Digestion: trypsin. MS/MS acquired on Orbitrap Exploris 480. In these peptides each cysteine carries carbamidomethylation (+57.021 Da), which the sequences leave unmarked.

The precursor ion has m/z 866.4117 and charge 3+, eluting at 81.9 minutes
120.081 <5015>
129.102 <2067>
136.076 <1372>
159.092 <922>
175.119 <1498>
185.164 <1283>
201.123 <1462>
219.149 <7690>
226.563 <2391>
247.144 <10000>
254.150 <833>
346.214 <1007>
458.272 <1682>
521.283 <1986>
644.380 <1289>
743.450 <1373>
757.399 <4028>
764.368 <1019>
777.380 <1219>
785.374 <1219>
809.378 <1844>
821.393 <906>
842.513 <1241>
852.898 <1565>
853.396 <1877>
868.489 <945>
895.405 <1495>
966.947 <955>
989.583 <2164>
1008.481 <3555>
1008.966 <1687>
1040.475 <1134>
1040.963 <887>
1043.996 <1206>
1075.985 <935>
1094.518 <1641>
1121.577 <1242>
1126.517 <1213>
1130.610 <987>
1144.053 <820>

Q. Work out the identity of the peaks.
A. 175.119 = y1, 521.283 = y4, 764.368 = y6, 895.405 = y7, 1008.481 = y8, 1121.577 = y9, 809.378 = y13++, 852.898 = y14++, 966.947 = y16++, 1040.475 = y17++, 1075.985 = y18++, 1126.517 = y19++, 247.144 = b2, 346.214 = b3, 777.380 = y13-CH4SO++, 1094.518 = y19-CH4SO++, 219.149 = a2, 201.123 = int VT, 120.081 = imm. F, 853.396 = y14++ isotope

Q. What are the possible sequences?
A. VFVTAM[Oxidation]DISPM[Oxidation]DHLLMQDAFQR
Match probability: 99%
Next best: -

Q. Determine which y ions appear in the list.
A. y1, y4, y6, y7, y8, y9, y13, y14, y16, y17, y18 and y19.